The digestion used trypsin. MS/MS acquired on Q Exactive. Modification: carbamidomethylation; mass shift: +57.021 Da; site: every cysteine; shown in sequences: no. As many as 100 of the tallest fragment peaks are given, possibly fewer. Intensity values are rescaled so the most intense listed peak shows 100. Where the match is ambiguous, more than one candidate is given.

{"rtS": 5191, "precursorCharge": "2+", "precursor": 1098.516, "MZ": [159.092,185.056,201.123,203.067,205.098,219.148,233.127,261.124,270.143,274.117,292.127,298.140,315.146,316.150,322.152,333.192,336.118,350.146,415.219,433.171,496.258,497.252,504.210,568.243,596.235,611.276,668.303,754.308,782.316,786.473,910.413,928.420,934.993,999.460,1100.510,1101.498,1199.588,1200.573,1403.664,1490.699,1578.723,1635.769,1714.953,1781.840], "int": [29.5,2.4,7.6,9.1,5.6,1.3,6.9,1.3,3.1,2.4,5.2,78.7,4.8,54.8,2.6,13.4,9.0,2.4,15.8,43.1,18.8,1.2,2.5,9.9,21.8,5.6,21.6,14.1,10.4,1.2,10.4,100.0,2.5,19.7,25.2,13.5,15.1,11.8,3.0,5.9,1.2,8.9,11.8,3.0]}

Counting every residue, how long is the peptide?
It contains 20 residues.

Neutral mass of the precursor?
2195.017 Da. Working: subtract the proton mass 1.00728 from the m/z, then multiply by 2.

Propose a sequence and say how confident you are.
  DSLVFGSSGFVTAPYGDYWK (very high)

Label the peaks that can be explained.
333.19 (y2), 496.26 (y3), 611.28 (y4), 668.30 (y5), 928.42 (y7), 999.46 (y8), 1100.51 (y9), 1199.59 (y10), 1403.66 (y12), 1490.70 (y13), 1781.84 (y16), 203.07 (b2), 316.15 (b3), 415.22 (b4), 910.41 (y7-H2O), 185.06 (b2-H2O), 298.14 (b3-H2O), 201.12 (internal SL), 205.10 (internal FG), 233.13 (internal PY-CO), 261.12 (internal PY), 270.14 (internal TAP), 274.12 (internal FGS-H2O), 292.13 (internal FGS), 336.12 (internal YGD), 433.17 (internal PYGD), 596.24 (internal PYGDY), 782.32 (internal PYGDYW), 159.09 (W immonium)